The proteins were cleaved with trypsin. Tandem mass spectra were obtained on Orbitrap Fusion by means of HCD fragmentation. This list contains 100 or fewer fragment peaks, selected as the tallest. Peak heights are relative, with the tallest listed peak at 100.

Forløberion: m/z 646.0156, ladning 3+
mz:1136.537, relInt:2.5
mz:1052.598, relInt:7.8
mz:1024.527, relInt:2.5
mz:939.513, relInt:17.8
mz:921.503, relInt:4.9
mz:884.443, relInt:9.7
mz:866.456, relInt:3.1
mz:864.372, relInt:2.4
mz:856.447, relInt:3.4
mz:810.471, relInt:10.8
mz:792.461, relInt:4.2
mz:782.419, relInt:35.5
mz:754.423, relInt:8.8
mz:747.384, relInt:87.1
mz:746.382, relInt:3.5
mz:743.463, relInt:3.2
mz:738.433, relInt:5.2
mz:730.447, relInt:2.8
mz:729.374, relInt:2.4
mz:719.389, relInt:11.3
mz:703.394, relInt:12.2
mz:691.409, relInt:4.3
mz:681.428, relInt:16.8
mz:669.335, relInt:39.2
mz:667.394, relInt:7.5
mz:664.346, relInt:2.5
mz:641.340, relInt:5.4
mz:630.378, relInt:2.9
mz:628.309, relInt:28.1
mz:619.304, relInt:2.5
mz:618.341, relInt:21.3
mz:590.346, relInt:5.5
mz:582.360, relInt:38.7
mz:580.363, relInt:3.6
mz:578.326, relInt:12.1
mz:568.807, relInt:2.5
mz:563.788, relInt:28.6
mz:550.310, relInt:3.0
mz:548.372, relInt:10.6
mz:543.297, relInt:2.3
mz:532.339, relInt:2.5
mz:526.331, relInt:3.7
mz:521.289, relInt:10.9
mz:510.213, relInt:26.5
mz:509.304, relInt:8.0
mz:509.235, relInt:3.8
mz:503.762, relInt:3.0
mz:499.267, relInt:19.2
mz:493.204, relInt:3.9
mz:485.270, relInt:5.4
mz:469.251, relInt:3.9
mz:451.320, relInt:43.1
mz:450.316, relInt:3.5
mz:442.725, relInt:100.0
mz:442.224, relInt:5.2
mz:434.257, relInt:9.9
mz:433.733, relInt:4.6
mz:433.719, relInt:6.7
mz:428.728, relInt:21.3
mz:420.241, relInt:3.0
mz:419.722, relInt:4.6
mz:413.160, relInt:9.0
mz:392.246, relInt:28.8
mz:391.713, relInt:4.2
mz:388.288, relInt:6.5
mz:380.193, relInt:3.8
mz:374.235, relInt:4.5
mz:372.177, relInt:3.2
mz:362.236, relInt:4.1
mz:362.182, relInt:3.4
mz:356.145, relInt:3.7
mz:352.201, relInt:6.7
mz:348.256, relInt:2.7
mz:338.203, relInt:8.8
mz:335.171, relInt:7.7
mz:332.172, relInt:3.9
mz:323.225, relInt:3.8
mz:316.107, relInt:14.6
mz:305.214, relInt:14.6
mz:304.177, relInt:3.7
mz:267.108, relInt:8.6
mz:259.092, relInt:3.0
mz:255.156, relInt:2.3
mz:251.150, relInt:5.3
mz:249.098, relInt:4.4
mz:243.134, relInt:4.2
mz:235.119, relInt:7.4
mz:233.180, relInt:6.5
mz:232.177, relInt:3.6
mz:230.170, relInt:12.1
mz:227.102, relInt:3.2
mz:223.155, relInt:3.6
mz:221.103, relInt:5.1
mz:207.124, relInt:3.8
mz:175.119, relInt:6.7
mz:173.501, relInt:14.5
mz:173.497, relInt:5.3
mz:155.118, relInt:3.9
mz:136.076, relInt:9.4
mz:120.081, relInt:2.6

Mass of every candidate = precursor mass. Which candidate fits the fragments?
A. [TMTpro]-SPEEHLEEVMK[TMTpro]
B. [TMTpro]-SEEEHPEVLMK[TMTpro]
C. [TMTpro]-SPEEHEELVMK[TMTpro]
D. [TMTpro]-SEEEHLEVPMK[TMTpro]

Pick A, [TMTpro]-SPEEHLEEVMK[TMTpro].

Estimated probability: 99%
Ions assigned: 451.320: y1, 582.360: y2, 681.428: y3, 810.471: y4, 939.513: y5, 1052.598: y6, 392.246: b1, 618.341: b3, 747.384: b4, 884.443: b5, 442.725: b5++, 499.267: b6++, 563.788: b7++, 628.309: b8++, 792.461: y4-H2O, 921.503: y5-H2O, 729.374: b4-H2O, 433.719: b5-H2O++, 619.304: b8-H2O++, 590.346: a3, 719.389: a4, 856.447: a5, 223.155: internal HL-CO, 227.102: internal PE, 243.134: internal LE, 249.098: internal EH-H2O, 251.150: internal HL, 259.092: internal EE, 267.108: internal EH, 356.145: internal PEE, 362.182: internal EHL-H2O, 372.177: internal LEE, 380.193: internal EHL, 493.204: internal PEEH, 509.235: internal EEHL, 305.214: whole tag